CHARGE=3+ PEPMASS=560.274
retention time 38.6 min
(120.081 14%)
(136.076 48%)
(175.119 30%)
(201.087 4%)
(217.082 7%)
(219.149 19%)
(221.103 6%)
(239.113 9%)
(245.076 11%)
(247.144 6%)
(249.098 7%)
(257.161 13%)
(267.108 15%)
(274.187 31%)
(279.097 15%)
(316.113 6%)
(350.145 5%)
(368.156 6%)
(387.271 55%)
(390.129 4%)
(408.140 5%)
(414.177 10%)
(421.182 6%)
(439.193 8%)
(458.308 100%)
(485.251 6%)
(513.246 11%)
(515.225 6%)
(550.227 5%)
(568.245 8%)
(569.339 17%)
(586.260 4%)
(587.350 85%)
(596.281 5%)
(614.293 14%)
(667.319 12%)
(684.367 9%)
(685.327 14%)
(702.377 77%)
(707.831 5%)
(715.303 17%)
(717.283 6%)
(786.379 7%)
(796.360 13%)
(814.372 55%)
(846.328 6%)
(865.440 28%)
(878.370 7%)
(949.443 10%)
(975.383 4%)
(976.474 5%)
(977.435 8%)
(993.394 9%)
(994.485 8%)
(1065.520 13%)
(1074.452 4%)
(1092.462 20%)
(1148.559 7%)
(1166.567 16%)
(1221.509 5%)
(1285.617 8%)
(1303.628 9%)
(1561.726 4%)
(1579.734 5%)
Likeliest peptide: VFEHTAEYDEAIVR
Conf.: almost certain
PTMs: none | Chemical formula: C75H111N19O25 | Calculated mass: 1677.7999 Da | Bond coverage: 13 of 13 | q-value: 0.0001 | From protein: Bifunctional purine biosynthesis protein PurH (purH, P67543) | Organism: Staphylococcus aureus | Residues whose order the peaks leave open: none
Fragment ions:
(120.081 14%) immonium F
(136.076 48%) immonium Y
(175.119 30%) y1
(201.087 4%) internal-AE
(217.082 7%) internal-DE-CO
(219.149 19%) a2
(221.103 6%) internal-HT-H2O
(239.113 9%) internal-HT
(245.076 11%) internal-DE
(247.144 6%) b2
(249.098 7%) internal-EH-H2O
(257.161 13%) y2-NH3
(267.108 15%) internal-EH
(274.187 31%) y2
(279.097 15%) internal-YD
(316.113 6%) internal-DEA
(350.145 5%) internal-EHT-H2O
(368.156 6%) internal-EHT
(387.271 55%) y3
(390.129 4%) internal-EYD-H2O
(408.140 5%) internal-EYD
(414.177 10%) internal-FEH
(421.182 6%) ?
(439.193 8%) internal-EHTA
(458.308 100%) y4
(485.251 6%) a4
(513.246 11%) b4
(515.225 6%) internal-FEHT
(550.227 5%) ?
(568.245 8%) ?
(569.339 17%) y5-H2O
(586.260 4%) ?
(587.350 85%) y5
(596.281 5%) b5-H2O
(614.293 14%) b5
(667.319 12%) b6-H2O
(684.367 9%) y6-H2O
(685.327 14%) b6
(702.377 77%) y6
(707.831 5%) y12-H2O++
(715.303 17%) ?
(717.283 6%) ?
(786.379 7%) a7
(796.360 13%) b7-H2O
(814.372 55%) b7
(846.328 6%) ?
(865.440 28%) y7
(878.370 7%) ?
(949.443 10%) a8
(975.383 4%) ?
(976.474 5%) y8-H2O
(977.435 8%) b8
(993.394 9%) ?
(994.485 8%) y8
(1065.520 13%) y9
(1074.452 4%) b9-H2O
(1092.462 20%) b9
(1148.559 7%) y10-H2O
(1166.567 16%) y10
(1221.509 5%) b10
(1285.617 8%) y11-H2O
(1303.628 9%) y11
(1561.726 4%) y13-H2O
(1579.734 5%) y13

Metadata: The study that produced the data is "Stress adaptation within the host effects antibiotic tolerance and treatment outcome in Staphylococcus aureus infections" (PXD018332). Sample organism: Staphylococcus aureus. Sample conditions: extract: insoluble protein fraction, trypsin digest. Proteins were subjected to digestion with trypsin. The experiment used Q Exactive as its mass spectrometer.